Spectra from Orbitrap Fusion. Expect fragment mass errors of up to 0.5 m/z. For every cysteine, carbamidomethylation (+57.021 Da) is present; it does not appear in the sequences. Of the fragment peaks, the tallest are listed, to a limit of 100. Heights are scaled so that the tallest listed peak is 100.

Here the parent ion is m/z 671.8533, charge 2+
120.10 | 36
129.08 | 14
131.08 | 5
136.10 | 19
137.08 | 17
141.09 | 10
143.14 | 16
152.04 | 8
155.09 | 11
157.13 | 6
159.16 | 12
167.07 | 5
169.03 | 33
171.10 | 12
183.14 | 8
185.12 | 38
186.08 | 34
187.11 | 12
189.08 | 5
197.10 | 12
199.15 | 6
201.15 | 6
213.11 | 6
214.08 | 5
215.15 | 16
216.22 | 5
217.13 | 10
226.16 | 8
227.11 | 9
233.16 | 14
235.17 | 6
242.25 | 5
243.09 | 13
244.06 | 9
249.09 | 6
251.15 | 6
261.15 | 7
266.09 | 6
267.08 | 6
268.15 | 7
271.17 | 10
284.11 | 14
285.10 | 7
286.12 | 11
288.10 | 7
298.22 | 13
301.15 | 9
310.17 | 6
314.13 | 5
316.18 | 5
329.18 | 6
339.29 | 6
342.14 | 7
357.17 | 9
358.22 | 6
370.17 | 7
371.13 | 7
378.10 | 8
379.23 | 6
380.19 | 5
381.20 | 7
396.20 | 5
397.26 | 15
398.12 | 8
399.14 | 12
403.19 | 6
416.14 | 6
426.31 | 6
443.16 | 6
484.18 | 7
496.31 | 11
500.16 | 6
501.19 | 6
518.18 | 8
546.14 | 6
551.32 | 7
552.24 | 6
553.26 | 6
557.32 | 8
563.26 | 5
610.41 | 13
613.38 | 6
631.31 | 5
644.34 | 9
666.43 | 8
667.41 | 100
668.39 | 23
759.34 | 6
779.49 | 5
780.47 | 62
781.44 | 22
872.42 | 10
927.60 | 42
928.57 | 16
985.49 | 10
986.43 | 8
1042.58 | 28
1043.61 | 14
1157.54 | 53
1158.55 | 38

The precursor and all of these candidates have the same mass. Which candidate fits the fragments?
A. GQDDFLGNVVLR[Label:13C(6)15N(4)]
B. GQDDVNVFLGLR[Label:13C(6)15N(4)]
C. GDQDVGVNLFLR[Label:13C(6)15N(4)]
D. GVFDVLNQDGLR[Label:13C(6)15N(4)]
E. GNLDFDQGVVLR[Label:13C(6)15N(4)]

A, that is, GQDDFLGNVVLR[Label:13C(6)15N(4)]. b and y ions that find a matching peak: 14 for A, 10 for B, 7 for C, 7 for D and 8 for E.

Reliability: 0.99
Peak labels: 120.10 immonium F; 167.07 y1-H2O; 169.03 b2-NH3; 185.12 y1; 284.11 b3-NH3; 298.22 y2; 301.15 b3; 397.26 y3; 399.14 b4-NH3; 416.14 b4; 496.31 y4; 546.14 b5-NH3; 563.26 b5; 610.41 y5; 667.41 y6; 668.39 y6 13C; 780.47 y7; 781.44 y7 13C; 927.60 y8; 928.57 y8 13C; 1042.58 y9; 1043.61 y9 13C; 1157.54 y10